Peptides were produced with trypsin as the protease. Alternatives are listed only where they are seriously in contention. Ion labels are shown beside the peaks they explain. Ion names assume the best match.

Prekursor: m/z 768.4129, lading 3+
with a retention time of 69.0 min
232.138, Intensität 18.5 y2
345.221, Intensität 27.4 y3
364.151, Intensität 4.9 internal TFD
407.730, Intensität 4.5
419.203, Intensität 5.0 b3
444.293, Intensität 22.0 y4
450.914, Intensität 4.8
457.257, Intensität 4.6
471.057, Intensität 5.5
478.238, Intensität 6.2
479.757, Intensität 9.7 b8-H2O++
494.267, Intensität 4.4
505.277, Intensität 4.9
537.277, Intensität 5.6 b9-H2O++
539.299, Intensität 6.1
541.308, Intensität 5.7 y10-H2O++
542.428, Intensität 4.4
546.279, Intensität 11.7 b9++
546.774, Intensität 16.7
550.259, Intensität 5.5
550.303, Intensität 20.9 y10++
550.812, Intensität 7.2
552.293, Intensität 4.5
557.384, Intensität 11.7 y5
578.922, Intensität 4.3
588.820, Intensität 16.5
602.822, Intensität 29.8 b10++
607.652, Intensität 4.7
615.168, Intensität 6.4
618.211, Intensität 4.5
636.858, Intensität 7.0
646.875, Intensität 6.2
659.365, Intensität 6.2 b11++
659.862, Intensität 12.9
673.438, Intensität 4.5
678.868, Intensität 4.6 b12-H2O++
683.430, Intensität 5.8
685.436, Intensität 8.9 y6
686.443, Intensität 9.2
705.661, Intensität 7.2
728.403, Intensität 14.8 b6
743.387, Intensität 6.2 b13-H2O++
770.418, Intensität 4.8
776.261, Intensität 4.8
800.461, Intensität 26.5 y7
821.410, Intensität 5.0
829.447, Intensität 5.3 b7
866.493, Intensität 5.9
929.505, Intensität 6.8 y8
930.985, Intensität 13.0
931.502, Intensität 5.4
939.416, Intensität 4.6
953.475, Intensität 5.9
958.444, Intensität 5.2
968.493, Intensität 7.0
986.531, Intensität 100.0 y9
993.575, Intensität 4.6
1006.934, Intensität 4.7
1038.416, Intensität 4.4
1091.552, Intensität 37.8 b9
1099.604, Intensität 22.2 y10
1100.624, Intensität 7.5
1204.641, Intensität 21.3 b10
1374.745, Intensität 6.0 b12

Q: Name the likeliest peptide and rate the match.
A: FDRPLVTFDLLGEDQLVLGR (high)

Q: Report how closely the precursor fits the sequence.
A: The m/z should be 768.4180 in theory, so the error is -6.6 ppm.